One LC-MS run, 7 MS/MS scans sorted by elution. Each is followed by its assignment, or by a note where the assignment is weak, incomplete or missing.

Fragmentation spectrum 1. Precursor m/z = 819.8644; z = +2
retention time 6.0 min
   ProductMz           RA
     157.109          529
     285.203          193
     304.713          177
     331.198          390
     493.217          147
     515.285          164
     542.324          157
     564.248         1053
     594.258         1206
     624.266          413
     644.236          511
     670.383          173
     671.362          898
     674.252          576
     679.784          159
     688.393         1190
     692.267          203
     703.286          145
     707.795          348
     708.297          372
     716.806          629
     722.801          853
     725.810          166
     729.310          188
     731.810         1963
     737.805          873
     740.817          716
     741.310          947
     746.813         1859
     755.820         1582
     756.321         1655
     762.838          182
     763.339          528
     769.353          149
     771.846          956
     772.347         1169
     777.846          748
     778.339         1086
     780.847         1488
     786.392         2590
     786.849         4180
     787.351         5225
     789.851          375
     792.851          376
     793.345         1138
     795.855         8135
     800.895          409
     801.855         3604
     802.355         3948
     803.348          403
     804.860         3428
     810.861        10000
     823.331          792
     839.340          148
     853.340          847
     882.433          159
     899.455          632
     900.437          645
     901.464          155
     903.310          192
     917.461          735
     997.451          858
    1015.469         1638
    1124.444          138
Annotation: none made
Top hit: unidentified

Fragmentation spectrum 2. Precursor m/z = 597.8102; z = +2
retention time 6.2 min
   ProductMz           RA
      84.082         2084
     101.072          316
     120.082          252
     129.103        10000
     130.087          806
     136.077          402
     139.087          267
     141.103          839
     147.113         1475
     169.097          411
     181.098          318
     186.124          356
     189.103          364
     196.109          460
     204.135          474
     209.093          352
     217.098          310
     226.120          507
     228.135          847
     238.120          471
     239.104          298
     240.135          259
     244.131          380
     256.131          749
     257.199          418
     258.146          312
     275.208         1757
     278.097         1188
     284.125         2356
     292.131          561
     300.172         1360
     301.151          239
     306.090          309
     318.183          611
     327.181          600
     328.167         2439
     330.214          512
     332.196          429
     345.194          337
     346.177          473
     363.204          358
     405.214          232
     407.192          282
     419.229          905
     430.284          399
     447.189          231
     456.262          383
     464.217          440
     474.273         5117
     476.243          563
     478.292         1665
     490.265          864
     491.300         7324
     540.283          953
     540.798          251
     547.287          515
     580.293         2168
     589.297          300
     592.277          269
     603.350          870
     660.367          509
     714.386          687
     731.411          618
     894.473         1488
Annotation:
147.113  y(1)+ +K
332.196  y(3)+ +GQ
419.229  y(4)+ +S
490.265  y(5)+ +A
603.350  y(6)+ +L
731.411  y(7)+ +Q
894.473  y(8)+ +Y
301.151  b(2)+ +DK[Carbamidomethyl]
464.217  b(3)+ +Y
592.277  b(4)+ +Q
129.103  y(1)-H2O+
130.087  y(1)-NH3+
258.146  y(2)-NH3+
714.386  y(7)-NH3+
284.125  b(2)-NH3+
447.189  b(3)-NH3+
589.297  p-NH3++
84.082  imm(K-NH3)
101.072  imm(Q)
136.077  imm(Y)
Top hit: DK[Carbamidomethyl]YQLASGQK, probability 0.30; [Carbamidomethyl]-DKYQLASGQK, probability 0.30; D[Carbamidomethyl]KYQLASGQK, probability 0.15
The peaks do not settle the modification site.

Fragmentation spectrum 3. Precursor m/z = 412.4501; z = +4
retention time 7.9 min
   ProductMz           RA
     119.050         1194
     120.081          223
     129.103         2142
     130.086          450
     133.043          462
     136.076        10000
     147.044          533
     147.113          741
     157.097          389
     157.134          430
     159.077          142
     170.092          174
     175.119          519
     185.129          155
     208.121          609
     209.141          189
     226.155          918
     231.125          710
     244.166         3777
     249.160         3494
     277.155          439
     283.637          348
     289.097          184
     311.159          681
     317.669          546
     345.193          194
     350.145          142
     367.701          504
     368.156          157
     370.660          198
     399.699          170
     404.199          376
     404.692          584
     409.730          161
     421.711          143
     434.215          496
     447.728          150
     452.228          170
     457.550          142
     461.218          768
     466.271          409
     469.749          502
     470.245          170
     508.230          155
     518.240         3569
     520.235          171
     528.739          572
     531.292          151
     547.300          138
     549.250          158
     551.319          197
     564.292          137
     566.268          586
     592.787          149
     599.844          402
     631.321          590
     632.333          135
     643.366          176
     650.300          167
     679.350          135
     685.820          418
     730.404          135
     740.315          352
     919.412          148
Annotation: none made
Top hit: no reliable match

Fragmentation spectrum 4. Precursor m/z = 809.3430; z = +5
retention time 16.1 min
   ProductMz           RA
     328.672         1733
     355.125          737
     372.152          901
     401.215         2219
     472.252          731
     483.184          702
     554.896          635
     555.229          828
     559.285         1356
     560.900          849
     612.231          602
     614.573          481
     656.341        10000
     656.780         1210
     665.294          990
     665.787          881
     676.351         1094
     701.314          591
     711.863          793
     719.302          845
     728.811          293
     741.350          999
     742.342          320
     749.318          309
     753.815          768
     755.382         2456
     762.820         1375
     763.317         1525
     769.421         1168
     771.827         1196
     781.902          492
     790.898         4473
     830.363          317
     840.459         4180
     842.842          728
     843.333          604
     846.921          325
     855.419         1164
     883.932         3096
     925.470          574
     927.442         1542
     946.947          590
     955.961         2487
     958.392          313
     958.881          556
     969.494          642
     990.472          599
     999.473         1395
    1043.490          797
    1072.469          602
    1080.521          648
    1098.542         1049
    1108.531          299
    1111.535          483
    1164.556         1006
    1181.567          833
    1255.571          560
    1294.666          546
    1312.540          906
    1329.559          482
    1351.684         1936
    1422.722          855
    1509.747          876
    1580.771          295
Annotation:
401.215  y(3)+ +PER
472.252  y(4)+ +A
559.285  y(5)+ +S
656.341  y(6)+ +P
328.672  y(6)++
769.421  y(7)+ +L
840.459  y(8)+ +A
969.494  y(9)+ +E
1098.542  y(10)+ +E
372.152  b(3)+ +QEN
355.125  b(3)-NH3+
483.184  b(4)-NH3+
612.231  b(5)-NH3+
Top hit: QENQEAE[Carbamidomethyl]REGGMSC[Carbamidomethyl]SC[Carbamidomethyl]SSGSGEASAGLMEEALPSAPER, probability 0.10; QENQEAERE[Carbamidomethyl]GGMSC[Carbamidomethyl]SC[Carbamidomethyl]SSGSGEASAGLMEEALPSAPER, probability 0.10; QENQEAEREGGMSC[Carbamidomethyl]SC[Carbamidomethyl]SSGSGE[Carbamidomethyl]ASAGLMEEALPSAPER, probability 0.10
The peaks do not settle the modification site.

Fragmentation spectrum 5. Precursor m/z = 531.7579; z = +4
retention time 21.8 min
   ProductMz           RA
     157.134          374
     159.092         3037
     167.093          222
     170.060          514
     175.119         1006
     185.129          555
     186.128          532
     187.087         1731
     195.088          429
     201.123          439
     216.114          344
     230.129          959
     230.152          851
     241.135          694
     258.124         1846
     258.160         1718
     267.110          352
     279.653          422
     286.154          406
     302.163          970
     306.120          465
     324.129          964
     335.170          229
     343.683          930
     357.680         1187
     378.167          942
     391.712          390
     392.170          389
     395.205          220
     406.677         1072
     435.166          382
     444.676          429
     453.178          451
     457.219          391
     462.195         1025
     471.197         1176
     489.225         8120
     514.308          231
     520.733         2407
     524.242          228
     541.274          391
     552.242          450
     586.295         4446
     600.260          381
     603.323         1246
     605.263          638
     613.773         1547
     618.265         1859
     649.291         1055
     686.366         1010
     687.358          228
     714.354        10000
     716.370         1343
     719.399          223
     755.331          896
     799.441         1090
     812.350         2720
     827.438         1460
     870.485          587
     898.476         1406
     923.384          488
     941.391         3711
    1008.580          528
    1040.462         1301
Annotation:
175.119  y(1)+ +R
392.170  y(3)+ +GC[Carbamidomethyl]
489.225  y(4)+ +P
618.265  y(5)+ +E
755.331  y(6)+ +H
378.167  y(6)++
812.350  y(7)+ +G
406.677  y(7)++
941.391  y(8)+ +E
471.197  y(8)++
1040.462  y(9)+ +V
520.733  y(9)++
613.773  y(10)++ +W
649.291  y(11)++ +A
586.295  b(5)+
714.354  b(6)+ +Q
357.680  b(6)++
827.438  b(7)+ +I
898.476  b(8)+ +A
600.260  y(5)-H2O+
923.384  y(8)-H2O+
462.195  y(8)-H2O++
605.263  y(10)-NH3++
230.152  a(2)+
799.441  a(7)+
870.485  a(8)+
157.134  int. IA-CO
167.093  int. GH-CO
185.129  int. IA
195.088  int. GH
230.129  int. AW-CO
258.124  int. AW
258.160  int. WV-CO
267.110  int. HE
286.154  int. WV
306.120  int. EGH-H2O
324.129  int. EGH
457.219  int. RGDQ
159.092  imm(W)
Top hit: [Carbamidomethyl]-SIRGDQIAWVEGHEPGC[Carbamidomethyl]R, probability 0.40; SIRGD[Carbamidomethyl]QIAWVEGHEPGC[Carbamidomethyl]R, probability 0.35
The peaks do not settle the modification site.

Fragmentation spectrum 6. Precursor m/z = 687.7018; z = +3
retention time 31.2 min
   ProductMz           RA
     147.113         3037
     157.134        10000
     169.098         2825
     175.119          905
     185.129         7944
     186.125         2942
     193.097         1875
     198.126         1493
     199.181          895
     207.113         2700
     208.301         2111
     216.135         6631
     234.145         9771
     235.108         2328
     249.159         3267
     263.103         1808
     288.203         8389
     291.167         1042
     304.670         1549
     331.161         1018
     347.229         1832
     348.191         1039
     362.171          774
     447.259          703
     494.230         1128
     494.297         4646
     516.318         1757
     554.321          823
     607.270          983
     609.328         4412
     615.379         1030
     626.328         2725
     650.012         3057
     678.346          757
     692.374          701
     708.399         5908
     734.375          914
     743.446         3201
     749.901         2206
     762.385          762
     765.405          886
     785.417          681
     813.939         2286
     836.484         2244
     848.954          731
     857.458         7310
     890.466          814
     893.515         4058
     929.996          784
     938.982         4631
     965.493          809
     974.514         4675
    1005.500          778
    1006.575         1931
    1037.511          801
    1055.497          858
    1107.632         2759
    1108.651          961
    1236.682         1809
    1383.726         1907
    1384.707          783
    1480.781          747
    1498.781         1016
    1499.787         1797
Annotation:
147.113  y(1)+ +K
234.145  y(2)+ +S
347.229  y(3)+ +L
494.297  y(4)+ +F
609.328  y(5)+ +D
708.399  y(6)+ +V
893.515  y(7)+ +K[Carbamidomethyl]
447.259  y(7)++
1006.575  y(8)+ +L
1107.632  y(9)+ +T
554.321  y(9)++
1236.682  y(10)+ +E
1383.726  y(11)+ +F
692.374  y(11)++
1498.781  y(12)+ +D
749.901  y(12)++
813.939  y(13)++ +K
857.458  y(14)++ +S
938.982  y(15)++ +Y
626.328  y(15)+++
974.514  y(16)++ +A
185.129  b(2)+ +IA
348.191  b(3)+ +Y
678.346  b(6)+ +SKD
1055.497  b(9)+ +FET
216.135  y(2)-H2O+
1480.781  y(12)-H2O+
848.954  y(14)-NH3++
929.996  y(15)-H2O++
965.493  y(16)-H2O++
331.161  b(6)-NH3++
1037.511  b(9)-H2O+
157.134  a(2)+
207.113  int. AY-CO
235.108  int. AY
263.103  int. DF
362.171  int. VDF
1499.787  y(12)+ 13C
Top hit: IAYSKDFETLK[Carbamidomethyl]VDFLSK, probability 0.75

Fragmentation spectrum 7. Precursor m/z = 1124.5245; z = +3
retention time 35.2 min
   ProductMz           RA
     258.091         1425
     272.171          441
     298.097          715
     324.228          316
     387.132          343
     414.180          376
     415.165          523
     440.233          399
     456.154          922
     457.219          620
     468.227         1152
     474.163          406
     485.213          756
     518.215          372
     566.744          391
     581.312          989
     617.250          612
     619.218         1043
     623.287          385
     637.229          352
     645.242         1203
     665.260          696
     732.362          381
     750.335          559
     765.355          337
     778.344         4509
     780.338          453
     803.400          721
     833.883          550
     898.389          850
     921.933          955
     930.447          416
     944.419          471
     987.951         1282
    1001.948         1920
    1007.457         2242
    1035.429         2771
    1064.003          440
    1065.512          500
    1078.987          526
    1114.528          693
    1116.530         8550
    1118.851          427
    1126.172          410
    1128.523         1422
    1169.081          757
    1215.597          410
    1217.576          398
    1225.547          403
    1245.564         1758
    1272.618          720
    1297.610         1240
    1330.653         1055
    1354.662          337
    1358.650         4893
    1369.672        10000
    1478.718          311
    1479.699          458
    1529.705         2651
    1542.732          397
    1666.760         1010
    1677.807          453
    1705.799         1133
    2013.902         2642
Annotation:
272.171  y(2)+ +PR
732.362  y(8)+
803.400  y(9)+ +A
1116.530  y(12)+ +PSE
1215.597  y(13)+ +V
1272.618  y(14)+ +G
1369.672  y(15)+ +P
1529.705  y(16)+ +C[Carbamidomethyl]
765.355  y(16)++
1666.760  y(17)+ +H
833.883  y(17)++
2013.902  y(20)+ +PSY
1007.457  y(20)++
1064.003  y(21)++ +L
1297.610  y(25)++
415.165  b(4)+
665.260  b(6)+ +SY
778.344  b(7)+ +L
1035.429  b(9)+ +PC[Carbamidomethyl]
1245.564  b(11)+ +PL
1358.650  b(12)+ +L
1542.732  b(14)+ +PS
1705.799  b(15)+ +Y
921.933  b(16)++ +H
1001.948  b(17)++ +C[Carbamidomethyl]
1078.987  b(19)++ +PG
1128.523  b(20)++ +V
1217.576  a(11)+
1330.653  a(12)+
1677.807  a(15)+
1118.851  p-NH3+++
258.091  int. PC[Carbamidomethyl]
298.097  int. HC[Carbamidomethyl]
324.228  int. PLL
414.180  int. C[Carbamidomethyl]PGV
468.227  int. LPC[Carbamidomethyl]P
485.213  int. PSYH
581.312  int. PC[Carbamidomethyl]PLL
645.242  int. PSYHC[Carbamidomethyl]
Top hit: M[Oxidation]GVE[Dehydrated]SYLPC[Carbamidomethyl]PLLPSYHC[Carbamidomethyl]PGVPSEASAGSGTPR, probability 0.60; M[Oxidation]GVES[Dehydrated]YLPC[Carbamidomethyl]PLLPSYHC[Carbamidomethyl]PGVPSEASAGSGTPR, probability 0.30
The peaks do not settle the modification site.

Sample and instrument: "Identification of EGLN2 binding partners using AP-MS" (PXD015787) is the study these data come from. The analysed material came from Homo sapiens. Sample conditions: material: cell lysate GST pull-down; extract: GST affinity purification, tryptic peptides. Protein cleavage by trypsin. Spectra were acquired by HCD fragmentation; the instrument was Q Exactive.